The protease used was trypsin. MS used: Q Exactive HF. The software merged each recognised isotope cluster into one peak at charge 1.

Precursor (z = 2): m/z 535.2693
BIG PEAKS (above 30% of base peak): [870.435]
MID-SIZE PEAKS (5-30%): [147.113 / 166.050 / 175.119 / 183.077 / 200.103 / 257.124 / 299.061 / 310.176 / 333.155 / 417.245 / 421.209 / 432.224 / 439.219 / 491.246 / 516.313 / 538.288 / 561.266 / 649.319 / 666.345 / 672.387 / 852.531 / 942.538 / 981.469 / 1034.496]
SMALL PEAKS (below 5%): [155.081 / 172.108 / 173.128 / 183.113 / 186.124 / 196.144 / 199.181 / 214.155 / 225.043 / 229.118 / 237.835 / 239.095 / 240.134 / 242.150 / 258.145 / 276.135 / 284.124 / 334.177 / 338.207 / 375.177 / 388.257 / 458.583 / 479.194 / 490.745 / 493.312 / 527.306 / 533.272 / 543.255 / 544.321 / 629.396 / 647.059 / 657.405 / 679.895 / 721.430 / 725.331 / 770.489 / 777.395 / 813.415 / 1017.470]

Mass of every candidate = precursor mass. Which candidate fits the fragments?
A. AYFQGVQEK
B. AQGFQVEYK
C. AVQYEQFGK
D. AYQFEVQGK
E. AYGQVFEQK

Choose B, AQGFQVEYK.

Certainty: near certain
Fragment matches:
m/z 147.113: y(1)
m/z 172.108: a(2)
m/z 183.077: b(2)-NH3
m/z 200.103: b(2)
m/z 229.118: int. VE
m/z 257.124: b(3)
m/z 276.135: int. FQ
m/z 310.176: y(2)
m/z 333.155: int. QGF
m/z 421.209: y(3)-H2O
m/z 432.224: int. GFQV
m/z 439.219: y(3)
m/z 490.745: y(8)-H2O^2
m/z 538.288: y(4)
m/z 649.319: y(5)-NH3
m/z 666.345: y(5)
m/z 813.415: y(6)
m/z 870.435: y(7)
m/z 981.469: y(8)-NH3